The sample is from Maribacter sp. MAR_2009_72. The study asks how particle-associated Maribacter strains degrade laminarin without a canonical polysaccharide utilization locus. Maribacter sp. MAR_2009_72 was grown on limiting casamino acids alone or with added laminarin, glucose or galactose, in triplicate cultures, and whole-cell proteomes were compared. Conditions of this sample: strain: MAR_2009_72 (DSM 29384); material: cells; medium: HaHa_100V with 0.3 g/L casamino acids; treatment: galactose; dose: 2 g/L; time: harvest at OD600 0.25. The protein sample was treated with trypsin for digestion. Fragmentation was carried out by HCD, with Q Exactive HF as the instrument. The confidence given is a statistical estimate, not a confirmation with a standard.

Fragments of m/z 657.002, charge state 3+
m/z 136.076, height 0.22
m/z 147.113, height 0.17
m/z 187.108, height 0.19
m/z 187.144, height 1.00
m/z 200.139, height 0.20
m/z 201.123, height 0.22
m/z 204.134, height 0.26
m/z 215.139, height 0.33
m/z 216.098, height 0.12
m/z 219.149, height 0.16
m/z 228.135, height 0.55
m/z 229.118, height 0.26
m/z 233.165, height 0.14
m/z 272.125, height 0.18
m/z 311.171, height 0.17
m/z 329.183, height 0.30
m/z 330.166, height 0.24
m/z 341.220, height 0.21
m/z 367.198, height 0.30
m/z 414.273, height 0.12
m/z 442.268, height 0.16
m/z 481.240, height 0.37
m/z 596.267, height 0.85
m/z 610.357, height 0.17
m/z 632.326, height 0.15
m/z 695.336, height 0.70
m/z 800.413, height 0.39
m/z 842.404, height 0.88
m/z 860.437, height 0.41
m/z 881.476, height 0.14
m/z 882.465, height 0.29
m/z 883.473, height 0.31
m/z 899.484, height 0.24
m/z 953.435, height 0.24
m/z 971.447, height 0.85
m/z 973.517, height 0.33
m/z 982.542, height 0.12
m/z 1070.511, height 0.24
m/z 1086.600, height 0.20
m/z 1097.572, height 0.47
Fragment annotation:
* 147.11 = y1+
* 204.13 = y2+
* 367.20 = y3+
* 481.24 = y4+
* 596.27 = y5+
* 695.34 = y6+
* 842.40 = y7+
* 971.45 = y8+
* 1070.51 = y9+
* 215.14 = b2+
* 329.18 = b3+
* 442.27 = b4+
* 800.41 = b8+
* 899.48 = b9+
* 187.11 = y2-NH3+
* 953.44 = y8-H2O+
* 311.17 = b3-H2O+
* 610.36 = b6-H2O+
* 881.48 = b9-H2O+
* 882.47 = b9-NH3+
* 187.14 = a2+
* 414.27 = a4+
* 200.14 = int. NL-CO
* 201.12 = int. LS
* 216.10 = int. TN
* 228.14 = int. NL
* 229.12 = int. VE
* 272.13 = int. VGD
* 136.08 = imm Y
* 883.47 = b9-NH3+ iso1
Assignment: ITNLSVGDVVEFVDNYGK [high]
Modified residues: none | Explained intensity: 81% | Cleavages seen: 13 of 17 | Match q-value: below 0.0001 | Precursor neutral mass: 1967.984 Da | Order not shown by the fragments: I1-T2, S5-D8